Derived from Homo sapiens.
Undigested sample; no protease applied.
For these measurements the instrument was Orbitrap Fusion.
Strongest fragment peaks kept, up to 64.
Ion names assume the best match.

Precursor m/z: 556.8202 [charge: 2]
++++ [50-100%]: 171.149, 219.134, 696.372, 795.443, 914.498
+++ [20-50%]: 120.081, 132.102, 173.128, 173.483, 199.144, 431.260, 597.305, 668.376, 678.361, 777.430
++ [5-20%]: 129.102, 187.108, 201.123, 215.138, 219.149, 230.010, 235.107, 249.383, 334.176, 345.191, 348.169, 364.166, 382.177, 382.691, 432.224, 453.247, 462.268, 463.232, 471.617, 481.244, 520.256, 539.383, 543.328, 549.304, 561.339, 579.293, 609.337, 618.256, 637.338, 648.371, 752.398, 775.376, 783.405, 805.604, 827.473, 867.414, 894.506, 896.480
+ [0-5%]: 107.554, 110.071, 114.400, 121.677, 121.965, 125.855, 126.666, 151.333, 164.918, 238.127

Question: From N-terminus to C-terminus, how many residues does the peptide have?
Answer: It has 10 residues.

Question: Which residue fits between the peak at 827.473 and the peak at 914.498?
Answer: Observed 87.025, residue mass 87.032, matched to serine (S).

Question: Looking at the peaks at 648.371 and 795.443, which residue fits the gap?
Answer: Taking the difference yields 147.072, in agreement with phenylalanine (F), residue mass 147.068.

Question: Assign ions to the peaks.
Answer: 120.081 -> imm(F); 132.102 -> y1; 171.149 -> a2; 187.108 -> int(VS); 199.144 -> b2; 201.123 -> y2-H2O; 219.134 -> y2; 235.107 -> int(FS); 334.176 -> int(SFV); 364.166 -> int(FSF-H2O); 382.177 -> int(FSF); 462.268 -> int(VSKF); 481.244 -> int(FSFV); 543.328 -> b5-H2O; 561.339 -> b5; 648.371 -> b6; 777.430 -> b7-H2O; 795.443 -> b7; 827.473 -> y7; 894.506 -> b8; 896.480 -> y8-H2O; 914.498 -> y8

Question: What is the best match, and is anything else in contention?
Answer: {"VVSKFSFVSL": 0.99}